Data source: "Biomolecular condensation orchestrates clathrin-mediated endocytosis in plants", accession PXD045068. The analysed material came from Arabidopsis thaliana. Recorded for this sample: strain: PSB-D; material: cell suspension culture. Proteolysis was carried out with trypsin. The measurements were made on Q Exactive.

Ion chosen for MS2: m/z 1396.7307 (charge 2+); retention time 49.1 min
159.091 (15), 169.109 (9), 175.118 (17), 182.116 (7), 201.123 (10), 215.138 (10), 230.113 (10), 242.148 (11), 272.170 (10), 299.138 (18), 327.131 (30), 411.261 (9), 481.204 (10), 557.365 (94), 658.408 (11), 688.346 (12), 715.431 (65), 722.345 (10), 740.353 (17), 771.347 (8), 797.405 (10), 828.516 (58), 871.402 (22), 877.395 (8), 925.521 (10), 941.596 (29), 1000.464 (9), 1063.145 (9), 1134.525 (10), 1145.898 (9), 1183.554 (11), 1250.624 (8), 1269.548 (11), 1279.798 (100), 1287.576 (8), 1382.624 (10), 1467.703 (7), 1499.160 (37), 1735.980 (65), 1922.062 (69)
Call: YYIQTAMWNDLNPLQIIGTPTIVK (prob. 0.90)
Modified residues: none
Formula: C130H202N30O36S
Monoisotopic mass: 2791.4619 Da
Mass error: -5.4 ppm
Cleavages seen: 10 of 23
Source protein: Protein arginine N-methyltransferase PRMT10 (AN1_LOCUS532, A0A654E838)
Measured neutral mass: 2791.447 Da
Order taken from the database: I3-A6, N9-N12, P13-Q15, P20-K24
Peak assignments:
- 159.091: imm(W)
- 215.138: internal TI
- 230.113: internal QT
- 242.148: internal IQ
- 299.138: a2
- 327.131: b2
- 557.365: y5
- 658.408: y6
- 715.431: y7
- 722.345: b6-H2O
- 740.353: b6
- 828.516: y8
- 871.402: b7
- 941.596: y9
- 1279.798: y12
- 1735.980: y16
- 1922.062: y17